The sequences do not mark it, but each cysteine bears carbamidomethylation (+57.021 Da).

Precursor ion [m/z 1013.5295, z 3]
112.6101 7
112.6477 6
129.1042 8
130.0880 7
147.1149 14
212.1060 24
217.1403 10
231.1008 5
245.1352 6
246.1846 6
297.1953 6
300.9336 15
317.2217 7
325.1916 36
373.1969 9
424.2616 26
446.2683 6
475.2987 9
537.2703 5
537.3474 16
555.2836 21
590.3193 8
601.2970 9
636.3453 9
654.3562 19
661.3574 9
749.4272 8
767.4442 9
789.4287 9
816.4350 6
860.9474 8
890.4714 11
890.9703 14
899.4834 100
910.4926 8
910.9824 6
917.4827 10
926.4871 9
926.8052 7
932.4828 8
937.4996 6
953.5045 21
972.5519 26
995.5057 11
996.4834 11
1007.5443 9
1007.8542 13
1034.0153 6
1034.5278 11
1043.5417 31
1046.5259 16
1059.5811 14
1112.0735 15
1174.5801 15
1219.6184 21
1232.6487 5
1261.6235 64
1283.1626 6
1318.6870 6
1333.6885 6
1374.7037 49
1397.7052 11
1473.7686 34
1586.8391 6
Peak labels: [(147.1149, "y1 +K"), (246.1846, "y2 +V"), (317.2217, "y3 +A"), (446.2683, "y4 +E"), (972.5519, "y10"), (1059.5811, "y11 +S"), (1219.6184, "y12 +C"), (1318.6870, "y13 +V"), (1043.5417, "y20(2+)"), (1112.0735, "y21(2+) +H"), (1232.6487, "y23(2+) +QL"), (1283.1626, "y24(2+) +T"), (1333.6885, "y25(2+) +T"), (1397.7052, "y26(2+) +Q"), (245.1352, "b2 +LM"), (373.1969, "b3 +Q"), (816.4350, "b7"), (953.5045, "b8 +H"), (860.9474, "b15(2+)"), (910.4926, "b16(2+) +V"), (1034.0153, "b18(2+) +CS"), (129.1042, "y1-H2O"), (130.0880, "y1-NH3"), (601.2970, "y12-H2O(2+)"), (1034.5278, "y20-H2O(2+)"), (217.1403, "a2"), (1007.8542, "prec-NH3(3+)"), (212.1060, "PGG internal")]
Proposed sequence: LMQTTQLHPGELKDQVCSPGGTTIEAVK
How sure: 99%
Other contenders: none in contention
Mods: only the fixed ones; Precursor error: +14.9 ppm; Explained intensity: 34%; Protein: Pyrroline-5-carboxylate reductase (proC, A0A1D2LJ51); Position in protein: 214-241; Species: Brochothrix thermosphacta; Observed mass: 3037.567 Da

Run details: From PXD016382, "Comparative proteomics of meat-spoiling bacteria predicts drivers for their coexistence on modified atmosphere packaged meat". Sample conditions: material: bacterial cells; medium: meat simulation medium; time: exponential growth phase. Enzyme used for proteolysis: trypsin. Measured on Q Exactive HF-X (HCD).